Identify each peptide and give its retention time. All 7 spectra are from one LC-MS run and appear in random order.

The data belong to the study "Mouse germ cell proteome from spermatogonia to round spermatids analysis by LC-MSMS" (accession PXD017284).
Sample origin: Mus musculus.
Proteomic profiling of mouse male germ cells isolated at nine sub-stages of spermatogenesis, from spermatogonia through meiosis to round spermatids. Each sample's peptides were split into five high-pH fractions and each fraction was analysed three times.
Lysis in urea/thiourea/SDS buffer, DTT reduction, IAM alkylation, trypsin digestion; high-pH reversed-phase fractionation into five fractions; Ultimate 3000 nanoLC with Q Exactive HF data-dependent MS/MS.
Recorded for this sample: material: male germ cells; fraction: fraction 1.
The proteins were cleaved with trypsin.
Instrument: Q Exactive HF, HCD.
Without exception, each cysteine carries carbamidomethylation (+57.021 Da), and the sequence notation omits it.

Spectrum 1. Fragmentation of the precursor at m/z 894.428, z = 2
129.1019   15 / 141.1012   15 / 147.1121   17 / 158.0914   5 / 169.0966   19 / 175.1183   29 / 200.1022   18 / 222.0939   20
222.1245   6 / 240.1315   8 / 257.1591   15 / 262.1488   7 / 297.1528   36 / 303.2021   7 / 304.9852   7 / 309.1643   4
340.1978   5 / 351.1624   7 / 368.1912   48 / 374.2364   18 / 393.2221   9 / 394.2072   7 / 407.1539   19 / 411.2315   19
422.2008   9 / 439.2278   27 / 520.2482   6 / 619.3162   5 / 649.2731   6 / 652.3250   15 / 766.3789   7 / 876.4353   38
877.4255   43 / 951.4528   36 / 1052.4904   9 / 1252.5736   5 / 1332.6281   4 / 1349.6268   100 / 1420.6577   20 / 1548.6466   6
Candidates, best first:
1. APAQAPEATPTYETGQR, probability 99%
Peak assignments:
ion	m/z
a2	141.1012
y1-NH3	158.0914
b2	169.0966
y1	175.1183
int(AQ)	200.1022
b3-H2O	222.1245
b3	240.1315
int(PAQ)	297.1528
a4	340.1978
b4-NH3	351.1624
b4	368.1912
a5	411.2315
b5-NH3	422.2008
b5	439.2278
y8	951.4528
y9	1052.4904
y11	1252.5736
y12	1349.6268
y13	1420.6577
Eluted at 28.4 min

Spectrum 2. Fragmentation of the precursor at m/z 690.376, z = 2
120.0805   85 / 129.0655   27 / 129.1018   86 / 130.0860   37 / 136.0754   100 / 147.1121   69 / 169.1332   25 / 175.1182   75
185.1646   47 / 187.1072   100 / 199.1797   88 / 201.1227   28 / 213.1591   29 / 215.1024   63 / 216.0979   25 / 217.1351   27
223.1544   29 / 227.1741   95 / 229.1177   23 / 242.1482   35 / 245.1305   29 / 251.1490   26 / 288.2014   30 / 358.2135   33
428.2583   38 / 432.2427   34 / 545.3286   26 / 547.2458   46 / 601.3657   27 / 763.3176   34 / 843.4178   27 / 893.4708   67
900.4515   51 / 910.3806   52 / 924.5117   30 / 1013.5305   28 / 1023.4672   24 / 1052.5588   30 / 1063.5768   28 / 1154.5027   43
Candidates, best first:
1. DVIQELHIGLDK, probability 99%
Peak assignments:
ion	m/z
y1-H2O	129.1018
y1-NH3	130.0860
y1	147.1121
a2	187.1072
b2	215.1024
y4	432.2427
y5	545.3286
y8	924.5117
y9	1052.5588
Probable co-eluting peptide: IIMLFTDGGEER, charge 2, m/z 690.84; its peaks: y1 175.1182, b2 227.1741, b3 358.2135, y5 547.2458, y7 763.3176, y8 910.3806, y9 1023.4672, y10 1154.5027
Eluted at 69.1 min

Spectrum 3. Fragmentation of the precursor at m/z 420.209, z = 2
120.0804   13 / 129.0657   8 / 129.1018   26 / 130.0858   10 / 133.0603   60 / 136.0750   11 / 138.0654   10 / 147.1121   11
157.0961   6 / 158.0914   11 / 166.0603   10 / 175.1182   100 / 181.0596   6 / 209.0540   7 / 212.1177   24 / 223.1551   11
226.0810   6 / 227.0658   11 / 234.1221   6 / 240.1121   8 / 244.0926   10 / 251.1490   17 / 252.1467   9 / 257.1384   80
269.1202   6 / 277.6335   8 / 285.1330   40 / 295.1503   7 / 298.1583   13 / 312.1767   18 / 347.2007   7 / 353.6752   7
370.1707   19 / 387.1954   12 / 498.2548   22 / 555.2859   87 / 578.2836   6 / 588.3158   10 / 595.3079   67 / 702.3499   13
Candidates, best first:
1. HFPAPDR, probability 99%
Peak assignments:
ion	m/z
imm(F)	120.0804
y1-NH3	158.0914
y1	175.1182
a2	257.1384
b2	285.1330
y3-NH3	370.1707
y3	387.1954
y5	555.2859
y6	702.3499
Eluted at 17.9 min

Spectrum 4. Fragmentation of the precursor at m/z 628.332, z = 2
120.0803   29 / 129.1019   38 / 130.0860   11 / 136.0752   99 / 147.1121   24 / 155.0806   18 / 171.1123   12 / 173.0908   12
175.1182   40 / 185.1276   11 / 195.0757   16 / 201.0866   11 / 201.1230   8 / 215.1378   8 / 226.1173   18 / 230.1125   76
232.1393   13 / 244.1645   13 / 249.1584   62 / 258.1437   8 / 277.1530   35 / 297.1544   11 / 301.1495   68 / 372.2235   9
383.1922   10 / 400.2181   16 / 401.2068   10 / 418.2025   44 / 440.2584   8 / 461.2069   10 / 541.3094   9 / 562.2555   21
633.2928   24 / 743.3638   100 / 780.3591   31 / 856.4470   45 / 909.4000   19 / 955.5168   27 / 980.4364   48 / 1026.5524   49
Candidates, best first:
1. TQAVLPLDGEGR, probability 99%
Peak assignments:
ion	m/z
int(AV)	171.1123
y1	175.1182
b2	230.1125
y2	232.1393
b3	301.1495
a4	372.2235
b4-NH3	383.1922
b4	400.2181
y4	418.2025
y7	743.3638
y8	856.4470
y9	955.5168
y10	1026.5524
Probable co-eluting peptide: YLAEFATGNDR, charge 2, m/z 628.80; its peaks: b2 277.1530, y4 461.2069, y5 562.2555, y6 633.2928, y7 780.3591, y8 909.4000, y9 980.4364
Eluted at 44.2 min

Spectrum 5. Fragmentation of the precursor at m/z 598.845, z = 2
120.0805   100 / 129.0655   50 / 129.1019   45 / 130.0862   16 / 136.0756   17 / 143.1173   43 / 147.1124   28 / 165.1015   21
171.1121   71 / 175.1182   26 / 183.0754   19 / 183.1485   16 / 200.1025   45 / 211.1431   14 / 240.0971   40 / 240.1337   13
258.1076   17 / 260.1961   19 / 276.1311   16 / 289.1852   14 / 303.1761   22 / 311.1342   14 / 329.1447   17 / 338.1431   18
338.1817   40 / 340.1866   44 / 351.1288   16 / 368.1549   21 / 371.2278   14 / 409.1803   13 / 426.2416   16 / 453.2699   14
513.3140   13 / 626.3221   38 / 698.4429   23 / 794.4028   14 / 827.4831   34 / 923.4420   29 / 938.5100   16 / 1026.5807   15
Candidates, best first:
1. VAAQEVPIEIK, probability 99%
Peak assignments:
ion	m/z
y1-H2O	129.1019
y1-NH3	130.0862
a2	143.1173
y1	147.1124
b2	171.1121
y2	260.1961
int(AQE-H2O)	311.1342
int(AQE)	329.1447
int(PIE)	340.1866
y3-H2O	371.2278
int(PIEI)	453.2699
y6	698.4429
y7	827.4831
y8-NH3	938.5100
y9	1026.5807
Eluted at 47.2 min

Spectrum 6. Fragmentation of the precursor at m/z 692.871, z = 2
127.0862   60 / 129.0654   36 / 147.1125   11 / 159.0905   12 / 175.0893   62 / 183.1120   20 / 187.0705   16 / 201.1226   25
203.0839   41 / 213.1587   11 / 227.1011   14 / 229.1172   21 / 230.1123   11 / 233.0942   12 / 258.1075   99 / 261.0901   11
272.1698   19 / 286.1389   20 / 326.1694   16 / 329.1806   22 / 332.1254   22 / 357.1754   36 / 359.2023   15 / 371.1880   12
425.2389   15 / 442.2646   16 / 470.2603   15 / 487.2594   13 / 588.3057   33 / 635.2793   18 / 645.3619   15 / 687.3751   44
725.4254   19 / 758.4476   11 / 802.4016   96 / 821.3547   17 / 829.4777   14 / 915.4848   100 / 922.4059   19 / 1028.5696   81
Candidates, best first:
1. AGEVLLDVTQSPR, probability 99%
Peak assignments:
ion	m/z
b2	129.0654
int(VT-H2O)	183.1120
int(GE)	187.0705
int(VT)	201.1226
int(VL)	213.1587
int(EV)	229.1172
a3	230.1123
b3	258.1075
y2	272.1698
int(GEV)	286.1389
a4	329.1806
b4	357.1754
y3	359.2023
a5	442.2646
b5	470.2603
y4	487.2594
y5	588.3057
y6	687.3751
y7	802.4016
y8	915.4848
y9	1028.5696
Probable co-eluting peptide: AMEMTWNNMEK, charge 2, m/z 692.79; its peaks: y1 147.1125, b2 203.0839, b3 332.1254, y5 635.2793, y6 821.3547, y7 922.4059
Eluted at 53.2 min

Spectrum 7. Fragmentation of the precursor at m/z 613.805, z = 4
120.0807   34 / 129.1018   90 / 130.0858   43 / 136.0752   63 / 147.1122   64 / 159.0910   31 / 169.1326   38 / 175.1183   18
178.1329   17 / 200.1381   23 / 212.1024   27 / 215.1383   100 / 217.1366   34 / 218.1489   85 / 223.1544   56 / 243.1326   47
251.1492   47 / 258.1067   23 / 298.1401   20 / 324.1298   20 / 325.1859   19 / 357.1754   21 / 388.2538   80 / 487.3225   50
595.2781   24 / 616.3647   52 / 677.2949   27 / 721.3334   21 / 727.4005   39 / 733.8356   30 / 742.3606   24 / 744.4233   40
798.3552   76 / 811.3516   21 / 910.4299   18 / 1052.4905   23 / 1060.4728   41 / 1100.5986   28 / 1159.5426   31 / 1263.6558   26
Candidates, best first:
1. LEEGHSSAVAAHYNELQEVGLAK, probability 99%
Peak assignments:
ion	m/z
y1-H2O	129.1018
y1-NH3	130.0858
imm(Y)	136.0752
y1	147.1122
y2-H2O	200.1381
a2	215.1383
y2	218.1489
b2	243.1326
int(QE)	258.1067
int(EGH)	324.1298
int(NEL)	357.1754
y4	388.2538
y5	487.3225
b12^2+	595.2781
y6	616.3647
y7-NH3	727.4005
b14^2+	733.8356
y7	744.4233
b15^2+	798.3552
b8	811.3516
b9	910.4299
b11	1052.4905
y10	1100.5986
y11	1263.6558
Eluted at 49.8 min